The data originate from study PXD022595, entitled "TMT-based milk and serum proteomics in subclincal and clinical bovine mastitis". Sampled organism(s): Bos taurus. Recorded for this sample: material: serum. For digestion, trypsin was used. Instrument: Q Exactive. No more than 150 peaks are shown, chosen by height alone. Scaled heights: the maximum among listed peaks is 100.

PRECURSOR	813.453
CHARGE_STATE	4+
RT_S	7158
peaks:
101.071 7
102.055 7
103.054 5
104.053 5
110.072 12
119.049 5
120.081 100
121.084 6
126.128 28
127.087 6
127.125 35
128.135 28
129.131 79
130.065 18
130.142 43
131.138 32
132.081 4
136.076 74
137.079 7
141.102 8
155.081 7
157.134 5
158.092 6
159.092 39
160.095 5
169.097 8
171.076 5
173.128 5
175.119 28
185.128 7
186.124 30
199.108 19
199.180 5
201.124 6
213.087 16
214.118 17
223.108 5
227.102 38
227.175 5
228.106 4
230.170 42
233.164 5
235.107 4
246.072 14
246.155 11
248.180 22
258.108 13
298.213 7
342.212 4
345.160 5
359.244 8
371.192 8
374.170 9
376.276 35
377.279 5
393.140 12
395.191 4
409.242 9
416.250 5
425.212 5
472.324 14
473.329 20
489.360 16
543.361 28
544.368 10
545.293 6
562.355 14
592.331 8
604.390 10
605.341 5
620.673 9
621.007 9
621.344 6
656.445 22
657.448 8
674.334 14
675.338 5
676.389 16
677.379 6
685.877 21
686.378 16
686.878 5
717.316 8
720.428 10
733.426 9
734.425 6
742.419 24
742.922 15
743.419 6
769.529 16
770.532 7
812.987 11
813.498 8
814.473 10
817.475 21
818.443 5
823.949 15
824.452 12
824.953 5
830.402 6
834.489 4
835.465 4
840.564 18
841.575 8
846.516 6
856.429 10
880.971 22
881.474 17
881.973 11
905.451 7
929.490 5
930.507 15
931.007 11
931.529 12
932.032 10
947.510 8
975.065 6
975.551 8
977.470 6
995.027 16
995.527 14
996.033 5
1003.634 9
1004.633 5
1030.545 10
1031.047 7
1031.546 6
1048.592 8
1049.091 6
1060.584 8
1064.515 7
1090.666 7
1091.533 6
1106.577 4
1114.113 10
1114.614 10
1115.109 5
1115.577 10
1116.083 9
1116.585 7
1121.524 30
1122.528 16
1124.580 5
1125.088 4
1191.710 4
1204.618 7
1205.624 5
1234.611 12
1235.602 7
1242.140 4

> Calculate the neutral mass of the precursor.
From (m/z − 1.00728) × 4 we get 3249.783 Da.

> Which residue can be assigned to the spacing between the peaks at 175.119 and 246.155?
A residue mass of 71.037, that of alanine (A), matches the observed gap of 71.036.

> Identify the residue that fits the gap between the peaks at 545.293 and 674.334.
Subtraction gives 129.041, which matches the residue mass of glutamate (E) (129.043).

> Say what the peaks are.
y1+ +R at 175.119, y2+ +A at 246.155, y4+ +LL at 472.324, y5+ +A at 543.361, y6+ +L at 656.445, y7+ +L at 769.529, y8+ +A at 840.564, y9+ +Y at 1003.634, y10+ +S at 1090.666, y11+ +T at 1191.710, y22++++ at 677.379, b1+ +(tmt)-W at 416.250, b2+ +E at 545.293, b3+ +E at 674.334, b7++ at 685.877, b8++ +L at 742.419, b9++ +Y at 823.949, b10++ +N at 880.971, b11++ +V at 930.507, b12++ +E at 995.027, b13++ +A at 1030.545, b15++ +TS at 1124.580, y1-NH3+ at 158.092, y3-NH3+ at 342.212, b15-H2O++ at 1115.577, ALL internal at 298.213, imm(Q) at 101.071, imm(E) at 102.055, imm(Y) at 136.076, imm(W) at 159.092, intact tag at 230.170, reporter at 126.128, reporter at 127.125, reporter at 128.135, reporter at 129.131, reporter at 130.142, reporter at 131.138, imm(Y) isotope at 137.079, imm(W) isotope at 160.095, y5+ isotope at 544.368, y6+ isotope at 657.448, b3+ isotope at 675.338, b7++ isotope at 686.378, b7++ 2nd isotope at 686.878, b8++ isotope at 742.922, b8++ 2nd isotope at 743.419, y7+ isotope at 770.532, b9++ isotope at 824.452, b9++ 2nd isotope at 824.953, b10++ isotope at 881.474, b10++ 2nd isotope at 881.973, b11++ isotope at 931.007, b12++ isotope at 995.527, b12++ 2nd isotope at 996.033, y9+ isotope at 1004.633, b13++ isotope at 1031.047, b13++ 2nd isotope at 1031.546, b15-H2O++ isotope at 1116.083, b15-H2O++ 2nd isotope at 1116.585, b15++ isotope at 1125.088

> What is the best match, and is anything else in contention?
* (tmt)-WEEPNQK(tmt)LYNVEATSYALLALLAR (near certain)